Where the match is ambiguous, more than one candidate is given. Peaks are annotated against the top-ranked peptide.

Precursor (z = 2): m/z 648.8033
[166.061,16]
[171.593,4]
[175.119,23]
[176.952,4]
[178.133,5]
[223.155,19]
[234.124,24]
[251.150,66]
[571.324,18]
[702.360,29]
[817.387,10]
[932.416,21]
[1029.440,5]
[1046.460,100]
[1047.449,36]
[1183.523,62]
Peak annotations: 175.119 = y1 +R, 571.324 = y5, 702.360 = y6 +M, 817.387 = y7 +D, 932.416 = y8 +D, 1046.460 = y9 +N, 1183.523 = y10 +H, 251.150 = b2 +LH, 1029.440 = y9-NH3, 223.155 = a2
Proposed sequence: LHNDDMPALDR (0.99)
Molecular formula: C53H85N17O19S
Theoretical neutral mass: 1295.5928 Da
Backbone bonds with an ion: 7 of 10
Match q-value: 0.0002
Organism: Trichoplusia ni
Measured neutral mass: 1295.592 Da
Stretches of unproven order: P7-D10

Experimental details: Organisms in this study: Spodoptera frugiperda and Trichoplusia ni. Conditions of this sample: strain: High Five; material: cells; extract: tryptic peptides, high pH reversed-phase prefractionated; method: MaxQuant Andromeda peak list, HCD FTMS. The proteins were cleaved with trypsin. Charge deconvolution was applied to those fragments whose charge was readable.